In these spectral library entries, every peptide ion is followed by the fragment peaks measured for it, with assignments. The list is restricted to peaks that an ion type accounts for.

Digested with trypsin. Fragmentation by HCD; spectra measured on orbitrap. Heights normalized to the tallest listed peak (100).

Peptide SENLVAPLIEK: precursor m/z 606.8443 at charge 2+
129.102;26 [y1-H2O], 130.086;8 [y1-NH3], 141.103;5 [internal AP-CO], 147.113;15 [y1], 169.098;6 [internal AP],
185.165;5 [internal LV-CO], 189.087;44 [a2], 200.139;34 [internal NL-CO], 211.145;11 [internal PL], 213.159;6 [internal LV],
217.082;61 [b2], 228.135;21 [internal NL], 276.156;14 [y2], 282.181;11 [internal APL], 303.130;7 [a3],
324.230;7 [internal PLI], 327.203;10 [y6-NH3^2], 331.125;67 [b3], 381.253;6 [internal LVAP], 389.239;13 [y3],
416.214;19 [a4], 444.206;24 [b4], 453.272;8 [internal PLIE], 599.375;84 [y5], 652.407;8 [y6-H2O],
670.414;93 [y6], 769.483;100 [y7], 882.576;21 [y8], 996.614;22 [y9]
Confidence: 99%